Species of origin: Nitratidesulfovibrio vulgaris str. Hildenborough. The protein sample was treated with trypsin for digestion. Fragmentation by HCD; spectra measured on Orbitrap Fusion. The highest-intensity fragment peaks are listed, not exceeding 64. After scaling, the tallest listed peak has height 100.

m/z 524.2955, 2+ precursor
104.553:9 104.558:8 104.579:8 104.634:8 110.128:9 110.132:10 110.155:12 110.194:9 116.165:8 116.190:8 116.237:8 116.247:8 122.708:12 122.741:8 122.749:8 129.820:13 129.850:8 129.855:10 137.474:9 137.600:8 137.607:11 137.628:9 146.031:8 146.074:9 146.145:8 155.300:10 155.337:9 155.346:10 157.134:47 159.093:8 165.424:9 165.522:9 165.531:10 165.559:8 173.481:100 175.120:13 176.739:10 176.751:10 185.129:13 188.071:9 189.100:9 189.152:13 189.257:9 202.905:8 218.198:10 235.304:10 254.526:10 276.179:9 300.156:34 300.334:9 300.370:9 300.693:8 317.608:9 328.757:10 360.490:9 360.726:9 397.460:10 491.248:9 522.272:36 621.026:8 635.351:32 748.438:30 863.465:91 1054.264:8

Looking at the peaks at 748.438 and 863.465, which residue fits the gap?
The spacing comes out at 115.027. That corresponds to aspartate (D), residue mass 115.027.

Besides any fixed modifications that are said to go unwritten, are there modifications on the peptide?
No reportable modification.

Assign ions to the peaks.
a(2) 157.134, y(1) 175.120, b(2) 185.129, b(3) 300.156, y(4) 522.272, y(5) 635.351, y(6) 748.438, y(7) 863.465

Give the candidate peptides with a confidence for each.
ALDLLEAFR [0.99]

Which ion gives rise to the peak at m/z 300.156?
You are looking at b(3) at m/z 300.156, which corresponds to the first 3 residues (ALD), charge 1+.